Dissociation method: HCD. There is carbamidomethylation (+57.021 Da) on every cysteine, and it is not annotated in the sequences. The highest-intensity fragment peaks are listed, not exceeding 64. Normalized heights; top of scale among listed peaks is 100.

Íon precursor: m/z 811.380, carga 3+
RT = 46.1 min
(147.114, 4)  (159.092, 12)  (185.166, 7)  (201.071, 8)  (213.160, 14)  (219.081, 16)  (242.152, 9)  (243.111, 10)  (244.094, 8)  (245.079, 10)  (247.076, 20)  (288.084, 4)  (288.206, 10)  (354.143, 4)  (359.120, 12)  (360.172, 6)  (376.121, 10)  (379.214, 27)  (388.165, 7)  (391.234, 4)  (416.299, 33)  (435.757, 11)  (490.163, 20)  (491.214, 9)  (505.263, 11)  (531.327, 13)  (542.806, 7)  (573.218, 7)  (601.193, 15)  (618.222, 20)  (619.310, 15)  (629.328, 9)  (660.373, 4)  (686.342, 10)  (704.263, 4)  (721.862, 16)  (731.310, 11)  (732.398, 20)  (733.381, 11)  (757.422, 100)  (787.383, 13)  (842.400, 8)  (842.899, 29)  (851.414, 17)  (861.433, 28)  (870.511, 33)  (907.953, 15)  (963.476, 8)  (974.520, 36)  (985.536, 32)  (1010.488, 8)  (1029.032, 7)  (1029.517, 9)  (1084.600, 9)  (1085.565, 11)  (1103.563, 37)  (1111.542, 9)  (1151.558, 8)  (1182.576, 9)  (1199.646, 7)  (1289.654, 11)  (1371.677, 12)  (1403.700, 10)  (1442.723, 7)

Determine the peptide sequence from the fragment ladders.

The 3+ precursor at m/z 811.380 corresponds to a neutral mass of 2431.118 Da.

The y series is read from the C-terminus and starts from water plus a proton (19.018):
y1 147.114: +128.096 = K
y3 416.299: +269.185 = perhaps L/I + R (order unknown)
y4 531.327: +115.028 = D
y5 660.373: +129.046 = E
y6 757.422: +97.049 = P
y7 870.511: +113.089 = L/I
y8 985.536: +115.025 = D
y9 1084.600: +99.064 = V
y10 1199.646: +115.046 = D
y12 1371.677: +172.031 = perhaps D + G (order unknown)
y13 1442.723: +71.046 = A
From the last y ion to the intact peptide (MH+): 989.40 = a gap of unknown composition

b fragments, read from the N-terminus, starting with one proton (1.007):
b2 247.076: +246.069 = perhaps D + M (order unknown)
b3 376.121: +129.045 = E
b4 490.163: +114.042 = N
b5 618.222: +128.059 = Q
b6 731.310: +113.088 = L/I

Joining the ladders at b 731.310 and y 1442.723: 259.10 = perhaps C(+57.02) + V, or M + Q (order unknown)

Partial sequence: [gap 246.069]ENQL[gap 259.10]A[gap 172.031]DVDLPED[gap 269.185]K. L is written for L/I.

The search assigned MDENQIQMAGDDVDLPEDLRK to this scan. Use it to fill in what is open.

Gap 246.069 -> MD (246.067)
Gap 259.10 -> QM (259.099)
Gap 172.031 -> GD (172.048)
Gap 269.185 -> LR (269.185)
The peptide's calculated mass is 2431.100 Da.

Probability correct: 99%
Fragment assignments: y6 at 757.42 | y7 at 870.51 | y3 at 416.30 | y8 at 985.54 | y15-NH3²⁺ at 842.90 | y6²⁺ at 379.21 | b2 at 247.08 | b5 at 618.22 | b4 at 490.16 | y15²⁺ at 851.41 | a2 at 219.08 | y13²⁺ at 721.86 | y16²⁺ at 907.95 | b5-NH3 at 601.19 | y4 at 531.33 | y14²⁺ at 787.38 | y12 at 1371.68 | internal-DEN at 359.12 | b6 at 731.31 | y7²⁺ at 435.76 | b3 at 376.12 | internal-NQ at 243.11 | internal-DE at 245.08 | y12²⁺ at 686.34 | y9 at 1084.60 | internal-QI at 242.15 | internal-EN at 244.09 | y15-H2O²⁺ at 842.40 | y17-NH3²⁺ at 963.48 | internal-QMAG at 388.17 | y10 at 1199.65 | y13 at 1442.72 | y9²⁺ at 542.81 | y1 at 147.11 | y5 at 660.37 | internal-GDD at 288.08